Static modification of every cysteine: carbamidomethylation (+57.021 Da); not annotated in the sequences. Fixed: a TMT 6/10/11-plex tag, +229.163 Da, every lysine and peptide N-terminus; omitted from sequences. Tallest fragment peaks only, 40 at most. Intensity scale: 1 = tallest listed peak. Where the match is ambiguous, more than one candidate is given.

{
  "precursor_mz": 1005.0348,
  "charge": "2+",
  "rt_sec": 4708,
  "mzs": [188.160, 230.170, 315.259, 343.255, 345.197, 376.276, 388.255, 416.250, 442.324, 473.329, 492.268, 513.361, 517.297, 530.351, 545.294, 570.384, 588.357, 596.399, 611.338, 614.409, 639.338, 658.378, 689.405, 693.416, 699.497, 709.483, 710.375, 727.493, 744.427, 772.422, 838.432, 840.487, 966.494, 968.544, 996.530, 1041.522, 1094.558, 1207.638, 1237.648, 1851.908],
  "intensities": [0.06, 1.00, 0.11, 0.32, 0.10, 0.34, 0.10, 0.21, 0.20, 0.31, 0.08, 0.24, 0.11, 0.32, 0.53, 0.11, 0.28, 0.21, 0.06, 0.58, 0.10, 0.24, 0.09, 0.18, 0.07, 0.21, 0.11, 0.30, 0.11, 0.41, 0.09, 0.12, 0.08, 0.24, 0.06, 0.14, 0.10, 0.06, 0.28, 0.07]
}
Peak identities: cleaved tag at 230.170 | y1 at 376.276 | a1 at 388.255 | b1 at 416.250 | y2 at 473.329 | a2 at 517.297 | y3 at 530.351 | b2 at 545.294 | b3 at 658.378 | y4 at 693.416 | a4 at 744.427 | b4 at 772.422 | y5 at 840.487 | y7 at 968.544 | b7 at 1041.522 | y10 at 1237.648
Call: WELNPGDGAFYGPK
Confidence in the match: 99%
Calculated mass: 2008.0460 Da; Error: +4.5 ppm; Cleavages seen: 10 of 13; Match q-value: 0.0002; Species: Mus musculus; Observed mass: 2008.055 Da

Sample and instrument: Species listed for the study: Homo sapiens and Mus musculus. Sample details: method: TMT isobaric labelling, high pH reversed-phase fractionation, nanoLC-MS/MS DDA; fraction: fraction 3. Proteins were subjected to digestion with trypsin. Spectra were acquired by HCD fragmentation.